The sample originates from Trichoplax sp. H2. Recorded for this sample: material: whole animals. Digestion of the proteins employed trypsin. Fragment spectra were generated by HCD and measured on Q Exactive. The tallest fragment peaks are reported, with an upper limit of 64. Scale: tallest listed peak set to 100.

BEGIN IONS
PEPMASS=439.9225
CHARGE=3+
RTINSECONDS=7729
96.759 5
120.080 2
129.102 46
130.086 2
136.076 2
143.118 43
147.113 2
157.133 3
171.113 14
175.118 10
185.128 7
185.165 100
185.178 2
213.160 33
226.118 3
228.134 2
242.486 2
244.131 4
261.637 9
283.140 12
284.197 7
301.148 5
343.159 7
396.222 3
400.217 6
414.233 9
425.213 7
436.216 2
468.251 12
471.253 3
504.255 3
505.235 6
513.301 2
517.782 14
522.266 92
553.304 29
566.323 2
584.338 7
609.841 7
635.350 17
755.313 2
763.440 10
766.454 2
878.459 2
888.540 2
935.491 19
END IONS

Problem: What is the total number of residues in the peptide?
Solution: It contains 12 residues.

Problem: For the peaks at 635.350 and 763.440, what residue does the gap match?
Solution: Measured gap 128.090 versus residue mass 128.095: a match to lysine (K).

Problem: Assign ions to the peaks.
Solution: 185.165 a2 | 522.266 y4 | 143.118 int(AV-CO) | 213.160 b2 | 553.304 y10(2+) | 935.491 y8 | 635.350 y5 | 517.782 y9(2+) | 171.113 int(AV) | 468.251 y8(2+) | 763.440 y6 | 175.118 y1 | 261.637 y4(2+) | 414.233 int(GDKI) | 425.213 y3 | 284.197 b3 | 343.159 int(AVGD) | 609.841 y11(2+) | 185.128 int(IA) | 505.235 y4-NH3 | 400.217 int(VGDK) | 301.148 int(GDK) | 157.133 int(IA-CO) | 504.255 y4-H2O | 136.076 Y immonium | 228.134 int(AVG)

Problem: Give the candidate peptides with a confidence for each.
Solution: {"VIAVGDKIPSYR": "99%"}

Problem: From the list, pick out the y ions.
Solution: y1, y3, y4, y5, y6, y8, y9, y10 and y11.

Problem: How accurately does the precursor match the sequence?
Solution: The mass error is +0.3 ppm, as the calculated m/z is 439.9224.

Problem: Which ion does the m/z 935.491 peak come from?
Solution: The signal at m/z 935.491 is annotated y8: the last 8 residues (GDKIPSYR), charge 1+.

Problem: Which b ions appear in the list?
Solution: b2 and b3.